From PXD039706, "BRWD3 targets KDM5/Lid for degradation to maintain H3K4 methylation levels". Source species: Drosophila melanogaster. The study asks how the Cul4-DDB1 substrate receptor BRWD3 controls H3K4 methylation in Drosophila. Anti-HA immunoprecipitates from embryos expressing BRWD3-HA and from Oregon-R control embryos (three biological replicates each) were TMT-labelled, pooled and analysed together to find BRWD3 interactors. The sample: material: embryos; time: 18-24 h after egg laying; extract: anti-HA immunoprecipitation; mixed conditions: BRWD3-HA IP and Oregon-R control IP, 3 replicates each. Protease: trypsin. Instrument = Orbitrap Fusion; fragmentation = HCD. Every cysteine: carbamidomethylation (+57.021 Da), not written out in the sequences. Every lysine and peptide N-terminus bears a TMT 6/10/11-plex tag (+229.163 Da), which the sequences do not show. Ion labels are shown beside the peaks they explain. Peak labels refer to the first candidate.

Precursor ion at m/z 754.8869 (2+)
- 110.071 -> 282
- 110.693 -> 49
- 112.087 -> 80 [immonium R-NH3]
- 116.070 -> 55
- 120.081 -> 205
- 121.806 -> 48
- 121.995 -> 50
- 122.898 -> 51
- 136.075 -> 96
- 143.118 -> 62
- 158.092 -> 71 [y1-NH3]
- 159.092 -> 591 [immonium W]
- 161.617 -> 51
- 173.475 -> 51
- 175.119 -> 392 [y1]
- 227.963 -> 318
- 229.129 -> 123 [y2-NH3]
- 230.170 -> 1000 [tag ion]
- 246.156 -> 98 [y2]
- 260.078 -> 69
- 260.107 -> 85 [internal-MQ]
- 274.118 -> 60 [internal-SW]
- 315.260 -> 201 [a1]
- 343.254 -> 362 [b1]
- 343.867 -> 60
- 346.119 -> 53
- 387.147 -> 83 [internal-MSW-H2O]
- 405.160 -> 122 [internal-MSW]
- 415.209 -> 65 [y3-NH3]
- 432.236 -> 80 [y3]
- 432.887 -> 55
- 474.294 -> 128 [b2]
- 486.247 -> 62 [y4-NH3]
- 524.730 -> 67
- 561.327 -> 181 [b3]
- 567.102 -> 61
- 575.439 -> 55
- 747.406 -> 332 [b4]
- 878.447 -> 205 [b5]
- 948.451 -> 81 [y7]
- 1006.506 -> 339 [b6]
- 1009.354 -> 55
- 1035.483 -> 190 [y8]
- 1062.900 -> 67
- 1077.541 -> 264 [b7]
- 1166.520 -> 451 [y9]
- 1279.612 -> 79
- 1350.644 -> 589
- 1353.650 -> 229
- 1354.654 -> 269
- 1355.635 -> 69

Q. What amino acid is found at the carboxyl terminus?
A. Arginine, symbol R.

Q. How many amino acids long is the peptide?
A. Length: 10 residues.

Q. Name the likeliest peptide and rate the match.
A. IMSWMQAWAR
Assignment confidence: 99%
Close rivals: n/a

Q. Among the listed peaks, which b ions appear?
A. b1, b2, b3, b4, b5, b6 and b7.